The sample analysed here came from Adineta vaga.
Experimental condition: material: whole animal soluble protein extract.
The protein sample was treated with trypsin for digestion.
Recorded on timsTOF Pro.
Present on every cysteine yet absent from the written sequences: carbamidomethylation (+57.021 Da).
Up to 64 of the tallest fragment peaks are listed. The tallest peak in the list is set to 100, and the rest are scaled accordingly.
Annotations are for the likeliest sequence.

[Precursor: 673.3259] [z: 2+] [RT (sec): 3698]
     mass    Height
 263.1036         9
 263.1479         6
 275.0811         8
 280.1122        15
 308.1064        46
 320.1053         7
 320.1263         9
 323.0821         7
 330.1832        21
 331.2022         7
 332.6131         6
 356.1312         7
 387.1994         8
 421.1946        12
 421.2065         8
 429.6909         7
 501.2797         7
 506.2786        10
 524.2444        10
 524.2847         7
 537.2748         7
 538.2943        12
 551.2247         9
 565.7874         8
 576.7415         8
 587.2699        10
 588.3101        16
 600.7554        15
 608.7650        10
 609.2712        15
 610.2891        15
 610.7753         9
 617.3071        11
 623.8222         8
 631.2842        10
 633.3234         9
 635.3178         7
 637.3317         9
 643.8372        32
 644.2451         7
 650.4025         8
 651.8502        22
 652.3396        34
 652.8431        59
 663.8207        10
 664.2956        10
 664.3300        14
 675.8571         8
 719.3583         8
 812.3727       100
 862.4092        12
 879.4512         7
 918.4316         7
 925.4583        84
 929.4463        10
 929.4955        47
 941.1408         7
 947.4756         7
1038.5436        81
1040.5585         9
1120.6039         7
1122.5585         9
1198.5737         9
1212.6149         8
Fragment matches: 538.29: y4; 652.34: y5; 812.37: y6; 925.46: y7; 1038.54: y8; 1198.57: y9; 308.11: b2; 421.19: b3; 635.32: y5-NH3; 280.11: a2; 275.08: internal CN
First choice: FCLICNYISR [almost certain]
Theoretical neutral mass: 1344.6319 Da
Mass error: +4.0 ppm
Bonds covered: 6 of 9
Measured neutral mass: 1344.637 Da
Residues whose order the peaks leave open: Y7-R10